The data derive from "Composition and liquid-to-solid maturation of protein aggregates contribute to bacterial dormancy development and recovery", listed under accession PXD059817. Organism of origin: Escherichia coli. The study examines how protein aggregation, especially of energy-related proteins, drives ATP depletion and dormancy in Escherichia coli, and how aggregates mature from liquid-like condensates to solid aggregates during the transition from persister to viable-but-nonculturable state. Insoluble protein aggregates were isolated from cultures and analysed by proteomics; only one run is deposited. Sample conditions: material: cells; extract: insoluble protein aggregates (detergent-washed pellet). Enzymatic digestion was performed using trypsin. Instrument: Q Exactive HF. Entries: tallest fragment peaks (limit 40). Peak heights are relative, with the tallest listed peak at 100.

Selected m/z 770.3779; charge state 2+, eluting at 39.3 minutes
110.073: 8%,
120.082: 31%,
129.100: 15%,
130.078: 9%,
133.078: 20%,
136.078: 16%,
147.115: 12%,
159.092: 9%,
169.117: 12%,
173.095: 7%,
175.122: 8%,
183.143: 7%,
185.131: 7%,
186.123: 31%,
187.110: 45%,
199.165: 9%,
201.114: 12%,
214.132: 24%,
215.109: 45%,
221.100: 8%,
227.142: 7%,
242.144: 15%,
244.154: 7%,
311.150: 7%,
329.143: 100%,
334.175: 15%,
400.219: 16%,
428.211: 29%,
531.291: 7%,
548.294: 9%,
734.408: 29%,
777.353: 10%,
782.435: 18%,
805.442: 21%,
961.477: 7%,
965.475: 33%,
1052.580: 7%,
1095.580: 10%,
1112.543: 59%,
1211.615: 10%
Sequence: DVNVFC(+57.02)APYDLVK
Match confidence: 0.99
Formula: C70H106N16O21S; Mass error: -1.7 ppm; Cleavages seen: 6 of 12; From protein: UDP-N-acetylglucosamine 1-carboxyvinyltransferase (murA, Q8X9J9); Position in protein: 76-88; Observed mass: 1538.741 Da; Stretches of unproven order: D1-N3, P8-V12
Fragment matches: 120.082: F immonium, 129.100: y1-H2O, 136.078: Y immonium, 147.115: y1, 187.110: a2, 329.143: b3, 400.219: a4, 428.211: b4, 734.408: y6, 805.442: y7, 965.475: y8, 1112.543: y9, 1211.615: y10